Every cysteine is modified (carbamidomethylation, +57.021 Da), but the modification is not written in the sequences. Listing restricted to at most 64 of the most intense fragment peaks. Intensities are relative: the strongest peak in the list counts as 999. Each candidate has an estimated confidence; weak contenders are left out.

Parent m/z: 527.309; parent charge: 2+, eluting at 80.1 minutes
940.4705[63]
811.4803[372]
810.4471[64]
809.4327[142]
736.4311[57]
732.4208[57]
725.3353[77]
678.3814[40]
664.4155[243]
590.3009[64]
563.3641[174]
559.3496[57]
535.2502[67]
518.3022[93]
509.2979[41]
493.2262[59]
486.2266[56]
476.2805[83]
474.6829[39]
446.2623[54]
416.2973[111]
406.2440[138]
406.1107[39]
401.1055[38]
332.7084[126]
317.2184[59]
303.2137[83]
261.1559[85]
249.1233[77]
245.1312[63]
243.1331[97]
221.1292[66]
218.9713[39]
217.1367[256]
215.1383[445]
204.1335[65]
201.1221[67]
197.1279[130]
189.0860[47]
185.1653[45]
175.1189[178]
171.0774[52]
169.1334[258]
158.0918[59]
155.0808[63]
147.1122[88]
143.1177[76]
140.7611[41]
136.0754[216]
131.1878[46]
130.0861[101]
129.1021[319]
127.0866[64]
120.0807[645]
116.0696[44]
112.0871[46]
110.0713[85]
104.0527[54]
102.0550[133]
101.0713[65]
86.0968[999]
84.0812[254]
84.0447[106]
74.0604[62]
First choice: EIFTFLKR
Match probability: 0.99
Competing matches: none
Explained intensity: 56% | Backbone bonds with an ion: 6 of 7 | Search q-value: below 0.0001 | Source protein: TetR family transcriptional regulator (BATR1942_15185, A0ABM5M1F8) | Location: 182-189 | Observed mass: 1052.603 Da | Residues whose order the peaks leave open: E1-I2
Ion assignments:
74.0604: immonium T
84.0447: immonium E-18
84.0812: immonium K-17
86.0968: immonium L/I
102.0550: a1
112.0871: immonium R-17
120.0807: immonium F
158.0918: y1-17
175.1189: y1
215.1383: a2
221.1292: int FT-28
243.1331: b2
249.1233: int FT
303.2137: y2
332.7084: y5^2
406.2440: y6^2
416.2973: y3
518.3022: parent-18^2
563.3641: y4
664.4155: y5
811.4803: y6

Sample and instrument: The sample was obtained from Bacillus atrophaeus ATCC 9372. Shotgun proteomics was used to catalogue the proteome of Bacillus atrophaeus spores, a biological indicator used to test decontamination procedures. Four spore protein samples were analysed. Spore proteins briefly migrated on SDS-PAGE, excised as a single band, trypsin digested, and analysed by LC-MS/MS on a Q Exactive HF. The sample: strain: ATCC 9372; material: spores; extract: SDS-PAGE single band, trypsin digest. The enzyme used for digestion was trypsin. Instrument of acquisition: Q Exactive HF.